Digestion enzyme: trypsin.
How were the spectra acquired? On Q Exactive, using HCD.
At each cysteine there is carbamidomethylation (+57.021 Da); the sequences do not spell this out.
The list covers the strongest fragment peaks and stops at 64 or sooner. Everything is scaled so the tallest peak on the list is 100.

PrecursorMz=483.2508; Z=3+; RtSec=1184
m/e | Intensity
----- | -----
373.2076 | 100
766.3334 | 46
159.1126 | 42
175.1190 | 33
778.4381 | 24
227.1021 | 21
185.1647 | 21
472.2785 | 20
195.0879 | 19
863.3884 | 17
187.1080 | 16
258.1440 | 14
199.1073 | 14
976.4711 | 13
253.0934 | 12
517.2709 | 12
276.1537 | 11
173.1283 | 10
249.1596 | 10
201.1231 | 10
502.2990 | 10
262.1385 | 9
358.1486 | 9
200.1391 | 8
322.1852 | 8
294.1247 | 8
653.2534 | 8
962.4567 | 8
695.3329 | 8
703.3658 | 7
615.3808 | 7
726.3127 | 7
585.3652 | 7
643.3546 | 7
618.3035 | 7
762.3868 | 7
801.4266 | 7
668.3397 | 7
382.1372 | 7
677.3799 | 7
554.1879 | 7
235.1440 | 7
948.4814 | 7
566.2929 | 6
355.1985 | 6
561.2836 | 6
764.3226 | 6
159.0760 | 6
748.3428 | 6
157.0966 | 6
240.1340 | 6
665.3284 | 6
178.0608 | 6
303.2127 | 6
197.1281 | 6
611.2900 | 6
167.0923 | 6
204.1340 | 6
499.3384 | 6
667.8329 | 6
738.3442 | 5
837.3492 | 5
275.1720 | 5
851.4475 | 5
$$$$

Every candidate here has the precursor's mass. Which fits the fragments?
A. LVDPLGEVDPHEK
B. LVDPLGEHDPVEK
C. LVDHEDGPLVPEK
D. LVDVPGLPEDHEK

Option C. Per candidate, the matched b and y ions number 3 for A, 5 for B, 10 for C and 3 for D.

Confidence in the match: 99%
Fragment assignments:
185.16 a2
187.11 y3++
258.14 y2-H2O
276.15 y2
355.20 y3-H2O
373.21 y3
382.14 internal DHE
472.28 y4
585.37 y5
618.30 y11++
667.83 y12++
668.34 y12++ isotope
738.34 a7
766.33 b7
863.39 b8
948.48 a9
976.47 b9